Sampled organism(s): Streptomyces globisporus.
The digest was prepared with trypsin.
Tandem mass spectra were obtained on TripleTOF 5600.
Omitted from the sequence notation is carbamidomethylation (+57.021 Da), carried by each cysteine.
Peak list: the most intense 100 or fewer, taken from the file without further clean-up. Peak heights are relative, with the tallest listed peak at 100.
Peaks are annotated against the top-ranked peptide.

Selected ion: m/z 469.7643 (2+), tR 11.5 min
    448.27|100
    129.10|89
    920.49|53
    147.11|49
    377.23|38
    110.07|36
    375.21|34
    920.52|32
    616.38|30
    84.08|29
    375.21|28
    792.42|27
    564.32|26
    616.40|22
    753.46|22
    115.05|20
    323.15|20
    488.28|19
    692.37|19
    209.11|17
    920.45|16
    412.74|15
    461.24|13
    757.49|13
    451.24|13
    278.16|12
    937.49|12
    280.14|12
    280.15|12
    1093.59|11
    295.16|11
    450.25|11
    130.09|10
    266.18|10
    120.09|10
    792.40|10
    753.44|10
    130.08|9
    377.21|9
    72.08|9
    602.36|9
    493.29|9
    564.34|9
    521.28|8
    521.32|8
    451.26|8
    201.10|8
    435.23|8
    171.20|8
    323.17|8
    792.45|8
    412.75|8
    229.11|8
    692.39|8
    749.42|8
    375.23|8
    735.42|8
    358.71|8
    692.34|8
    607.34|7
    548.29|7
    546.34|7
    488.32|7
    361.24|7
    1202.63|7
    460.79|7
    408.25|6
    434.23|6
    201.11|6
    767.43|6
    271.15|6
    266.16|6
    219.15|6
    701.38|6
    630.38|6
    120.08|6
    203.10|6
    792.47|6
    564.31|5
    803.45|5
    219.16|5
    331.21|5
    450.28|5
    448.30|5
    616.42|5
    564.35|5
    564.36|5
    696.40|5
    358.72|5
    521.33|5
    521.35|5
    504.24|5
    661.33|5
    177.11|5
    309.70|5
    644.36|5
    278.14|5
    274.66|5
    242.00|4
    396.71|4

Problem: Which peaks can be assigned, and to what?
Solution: 147.11 y1 +K; 278.16 y2 +M; 375.21 y3 +P; 616.40 y5 +KL; 753.44 y6 +H; 377.23 y6++; 412.75 y7++ +A; 115.05 b1 +[+43.0058]-A; 323.15 b3 +AH; 451.24 b4 +K; 564.32 b5 +L; 792.42 b7 +PM; 396.71 b7++; 129.10 y1-H2O; 644.36 b6-NH3; 295.16 a3; 110.07 immonium H

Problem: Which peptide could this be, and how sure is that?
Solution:
1. [+43.0058]-AAHKLPMK | very likely

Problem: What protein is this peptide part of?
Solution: Large ribosomal subunit protein uL16 (rplP, A0A2U8NMH0), residues 121 to 128.

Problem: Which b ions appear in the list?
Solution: b1, b3, b4, b5 and b7.

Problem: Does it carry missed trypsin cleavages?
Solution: 1, C-terminal to K4.